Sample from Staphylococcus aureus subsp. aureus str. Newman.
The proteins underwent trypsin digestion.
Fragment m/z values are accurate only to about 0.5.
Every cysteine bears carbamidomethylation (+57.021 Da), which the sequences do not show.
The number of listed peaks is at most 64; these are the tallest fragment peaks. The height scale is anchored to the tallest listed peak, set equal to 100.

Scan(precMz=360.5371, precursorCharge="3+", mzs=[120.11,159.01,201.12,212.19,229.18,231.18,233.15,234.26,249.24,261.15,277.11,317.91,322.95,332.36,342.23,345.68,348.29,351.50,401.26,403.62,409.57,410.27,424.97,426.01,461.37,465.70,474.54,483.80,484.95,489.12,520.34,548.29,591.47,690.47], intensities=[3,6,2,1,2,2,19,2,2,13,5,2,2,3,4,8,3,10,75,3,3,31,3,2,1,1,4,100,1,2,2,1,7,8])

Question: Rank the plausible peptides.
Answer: IFEVAEHVK[Label:13C(6)15N(2)]
Chance of being right: 99%

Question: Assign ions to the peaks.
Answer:
520.34 → y4
591.47 → y5 +A
690.47 → y6 +V
410.27 → y7^2 +E
483.80 → y8^2 +F
261.15 → b2 +IF
401.26 → y7-18^2
233.15 → a2
345.68 → y6^2 or b6^2
120.11 → imm. F

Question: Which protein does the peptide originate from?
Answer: Nicotinate phosphoribosyltransferase (nadC, A0A0H3K9A0), residues 474 to 482.

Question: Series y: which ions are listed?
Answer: y4, y5, y6, y7 and y8.

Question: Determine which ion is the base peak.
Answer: m/z 483.80 is assigned as y8^2, that is, the last 8 residues (FEVAEHVK), charge 2+.